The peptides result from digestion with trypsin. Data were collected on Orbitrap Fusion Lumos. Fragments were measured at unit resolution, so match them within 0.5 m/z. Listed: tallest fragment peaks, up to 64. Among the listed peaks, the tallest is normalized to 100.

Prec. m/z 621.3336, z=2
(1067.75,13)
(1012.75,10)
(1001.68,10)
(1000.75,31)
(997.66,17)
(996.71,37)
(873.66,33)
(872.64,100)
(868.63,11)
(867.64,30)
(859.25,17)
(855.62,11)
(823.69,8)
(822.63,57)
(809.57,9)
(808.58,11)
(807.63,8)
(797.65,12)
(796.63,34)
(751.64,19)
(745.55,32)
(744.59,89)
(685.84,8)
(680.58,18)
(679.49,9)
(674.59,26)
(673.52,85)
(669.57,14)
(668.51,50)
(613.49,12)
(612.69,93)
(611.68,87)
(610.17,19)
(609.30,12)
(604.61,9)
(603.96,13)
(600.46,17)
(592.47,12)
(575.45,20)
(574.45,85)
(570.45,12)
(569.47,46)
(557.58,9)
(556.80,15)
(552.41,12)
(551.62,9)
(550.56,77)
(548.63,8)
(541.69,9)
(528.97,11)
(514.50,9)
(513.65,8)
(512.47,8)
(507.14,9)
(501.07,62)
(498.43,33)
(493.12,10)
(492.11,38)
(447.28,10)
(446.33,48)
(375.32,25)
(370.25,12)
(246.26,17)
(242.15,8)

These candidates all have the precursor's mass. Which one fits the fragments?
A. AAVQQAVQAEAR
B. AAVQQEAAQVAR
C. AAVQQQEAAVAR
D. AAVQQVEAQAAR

(A)

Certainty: high
Identified fragments:
  246.26 y2+
  370.25 b4+
  375.32 y3+
  446.33 y4+
  447.28 y4+ isotope
  498.43 b5+
  501.07 y9++
  550.56 y10++
  552.41 b6-NH3+
  569.47 b6+
  570.45 b6+ isotope
  574.45 y5+
  575.45 y5+ isotope
  612.69 prec-H2O++
  668.51 b7+
  669.57 b7+ isotope
  673.52 y6+
  674.59 y6+ isotope
  744.59 y7+
  745.55 y7+ isotope
  796.63 b8+
  797.65 b8+ isotope
  855.62 y8-NH3+
  867.64 b9+
  868.63 b9+ isotope
  872.64 y8+
  873.66 y8+ isotope
  996.71 b10+
  997.66 b10+ isotope
  1000.75 y9+
  1001.68 y9+ isotope
  1067.75 b11+